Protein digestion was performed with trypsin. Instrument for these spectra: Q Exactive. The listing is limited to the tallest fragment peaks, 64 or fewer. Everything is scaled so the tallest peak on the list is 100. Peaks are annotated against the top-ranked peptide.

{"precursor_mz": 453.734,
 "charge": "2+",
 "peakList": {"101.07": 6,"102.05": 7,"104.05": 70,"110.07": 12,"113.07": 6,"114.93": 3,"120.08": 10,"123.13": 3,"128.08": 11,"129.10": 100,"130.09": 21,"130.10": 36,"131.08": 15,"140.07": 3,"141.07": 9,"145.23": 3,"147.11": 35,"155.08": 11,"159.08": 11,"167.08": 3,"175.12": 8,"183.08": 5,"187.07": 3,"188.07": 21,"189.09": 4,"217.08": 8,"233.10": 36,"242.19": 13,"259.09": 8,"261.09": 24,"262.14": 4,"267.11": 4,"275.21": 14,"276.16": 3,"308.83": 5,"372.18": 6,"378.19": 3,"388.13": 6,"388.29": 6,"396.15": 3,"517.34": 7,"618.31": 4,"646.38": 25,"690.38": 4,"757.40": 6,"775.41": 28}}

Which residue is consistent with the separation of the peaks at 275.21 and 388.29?
The match is leucine or isoleucine (L/I): gap 113.08, residue mass 113.08.

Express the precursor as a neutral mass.
905.453 Da, i.e. (m/z − 1.00728) × 2.

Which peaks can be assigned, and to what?
147.11 (y1 +K); 275.21 (y2 +K); 388.29 (y3 +L); 517.34 (y4 +E); 646.38 (y5 +E); 775.41 (y6 +E); 261.09 (b2 +ME); 129.10 (y1-18); 130.09 (y1-17); 757.40 (y6-18); 233.10 (a2); 242.19 (int(LK)); 259.09 (int(EE)); 372.18 (int(EEL)); 388.13 (int(EEE)); 102.05 (imm E); 104.05 (imm M)

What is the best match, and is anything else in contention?
MEEELKK, probability 99%

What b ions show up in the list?
b2.

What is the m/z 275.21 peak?
Ion: y2. m/z: 275.21. Corresponds to the last 2 residues (KK), charge 1+.

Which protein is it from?
Uncharacterized protein YwdI (ywdI, P39617), residues 12 to 18.

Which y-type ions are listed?
y1, y2, y3, y4, y5 and y6.